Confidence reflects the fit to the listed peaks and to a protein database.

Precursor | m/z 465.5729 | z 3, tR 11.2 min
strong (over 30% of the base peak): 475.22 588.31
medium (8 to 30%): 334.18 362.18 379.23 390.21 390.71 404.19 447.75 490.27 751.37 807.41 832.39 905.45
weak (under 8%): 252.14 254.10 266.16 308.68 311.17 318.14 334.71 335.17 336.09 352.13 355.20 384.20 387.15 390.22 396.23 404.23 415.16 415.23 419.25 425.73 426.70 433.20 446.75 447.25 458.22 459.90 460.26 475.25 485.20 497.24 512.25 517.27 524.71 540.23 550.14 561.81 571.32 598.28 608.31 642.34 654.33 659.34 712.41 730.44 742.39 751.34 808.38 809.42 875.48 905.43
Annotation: y3 = 404.19 | y4 = 475.22 | y5 = 588.31 | y6 = 751.37 | y7 = 808.38 | y8 = 905.45 | y9^2 = 517.27 | y11^2 = 642.34 | b3 = 362.18 | b4 = 490.27 | b7 = 807.41 | y3-NH3 = 387.15 | a3 = 334.18 | precursor-NH3^3 = 459.90 | internal HK = 266.16 | internal PGY = 318.14
Top candidate: [Glu->pyro-Glu]-EIHKPGYLANDR [0.85] or something unlisted [0.15]
PTMs: cyclisation to pyroglutamate on the N-terminus; Molecular formula: C62H95N19O18; Precursor mass error: -9.6 ppm; Matched intensity: 51%; Protein match: Radixin (RDX, P35241); Taxon: Homo sapiens; Measured neutral mass: 1393.697 Da; Order taken from the database: I2-H3, N10-R12

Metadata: The sample was prepared from Homo sapiens. Recorded for this sample: material: esophagogastric junction tissue. The enzyme used for digestion was trypsin. Instrument for these spectra: autoflex.